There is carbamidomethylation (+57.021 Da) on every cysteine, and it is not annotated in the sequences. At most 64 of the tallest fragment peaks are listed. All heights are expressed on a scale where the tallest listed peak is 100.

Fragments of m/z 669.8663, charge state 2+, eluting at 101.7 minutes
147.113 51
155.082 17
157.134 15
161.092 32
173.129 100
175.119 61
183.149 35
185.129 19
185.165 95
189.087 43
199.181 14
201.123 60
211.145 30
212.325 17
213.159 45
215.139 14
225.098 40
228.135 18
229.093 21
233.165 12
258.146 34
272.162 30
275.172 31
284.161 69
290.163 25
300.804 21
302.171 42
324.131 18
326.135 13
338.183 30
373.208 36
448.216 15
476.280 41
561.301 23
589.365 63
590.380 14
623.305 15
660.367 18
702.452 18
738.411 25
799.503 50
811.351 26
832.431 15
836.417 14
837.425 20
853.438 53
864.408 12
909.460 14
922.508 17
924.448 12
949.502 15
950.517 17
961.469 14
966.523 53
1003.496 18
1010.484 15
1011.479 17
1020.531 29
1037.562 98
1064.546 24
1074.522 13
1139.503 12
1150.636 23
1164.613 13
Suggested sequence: TSIAIDTIINQK with a sodium ion in place of a proton (+21.982 Da) (unlocalised)
Probability correct: 90%
Not ruled out: nothing close
Neutral mass: 1337.718 Da
Matched peaks:
mz,ion
147.113,y1
161.092,a2
189.087,b2
258.146,y2-NH3
272.162,internal SIA
275.172,y2
284.161,b3-H2O
302.171,b3
373.208,b4
623.305,b6
836.417,y7-NH3
837.425,b8
853.438,y7
949.502,y8-NH3
950.517,b9
966.523,y8
1020.531,y9-NH3
1037.562,y9
1150.636,y10

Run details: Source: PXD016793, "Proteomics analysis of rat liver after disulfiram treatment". The sample was taken from Rattus norvegicus. The sample: strain: Sprague-Dawley; material: liver; treatment: none (standard diet alone); dose: 0 mg/kg body weight; medium: standard diet; time: 12 weeks. The proteins had been digested by trypsin. Fragmentation was carried out by HCD, with Q Exactive as the instrument.